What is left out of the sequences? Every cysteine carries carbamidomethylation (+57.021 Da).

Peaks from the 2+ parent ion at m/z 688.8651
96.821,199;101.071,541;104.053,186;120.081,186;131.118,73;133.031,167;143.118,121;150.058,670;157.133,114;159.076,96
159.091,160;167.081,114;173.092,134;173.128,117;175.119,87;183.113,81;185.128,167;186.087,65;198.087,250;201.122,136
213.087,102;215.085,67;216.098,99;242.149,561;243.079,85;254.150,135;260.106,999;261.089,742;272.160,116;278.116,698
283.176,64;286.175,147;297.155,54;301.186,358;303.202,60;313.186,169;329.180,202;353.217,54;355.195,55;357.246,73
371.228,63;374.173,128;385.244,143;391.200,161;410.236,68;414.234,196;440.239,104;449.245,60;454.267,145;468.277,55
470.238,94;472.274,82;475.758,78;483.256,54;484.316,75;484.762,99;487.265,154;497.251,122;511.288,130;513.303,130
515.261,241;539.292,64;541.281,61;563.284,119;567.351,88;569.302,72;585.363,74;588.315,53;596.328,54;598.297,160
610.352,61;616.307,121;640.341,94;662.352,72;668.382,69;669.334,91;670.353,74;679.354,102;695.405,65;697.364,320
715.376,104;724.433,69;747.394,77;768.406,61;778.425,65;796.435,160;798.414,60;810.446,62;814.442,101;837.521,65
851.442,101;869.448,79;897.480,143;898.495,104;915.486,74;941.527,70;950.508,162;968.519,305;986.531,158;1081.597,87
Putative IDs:
  GTGLWTVVTALQM: 99%
Formula: C62H101N15O18S
Error: -1.0 ppm
Share of listed intensity explained: 59%
Bonds covered: 11 of 12
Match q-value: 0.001
Stretches of unproven order: G1-T2
Peak identities:
mz,ion
150.058,y1
278.116,y2
391.200,y3
563.284,y5
662.352,y6
159.076,b2
216.098,b3
329.180,b4
515.261,b5
616.307,b6
715.376,b7
814.442,b8
915.486,b9
986.531,b10
260.106,y2-H2O
261.089,y2-NH3
374.173,y3-NH3
198.087,b3-H2O
497.251,b5-H2O
598.297,b6-H2O
697.364,b7-H2O
796.435,b8-H2O
897.480,b9-H2O
968.519,b10-H2O
1081.597,b11-H2O
301.186,a4
487.265,a5
588.315,a6
254.150,internal TGL-H2O
272.160,internal TGL
286.175,internal TAL
313.186,internal ALQ
371.228,internal VVTA
385.244,internal VTAL
414.234,internal TALQ
101.071,imm Q
104.053,imm M
159.091,imm W

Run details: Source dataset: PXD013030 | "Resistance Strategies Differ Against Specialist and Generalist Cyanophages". Sample details: organism: Synechococcus; treatment: uninfected. Proteins were subjected to digestion with trypsin. Instrument and fragmentation method: Q Exactive, HCD.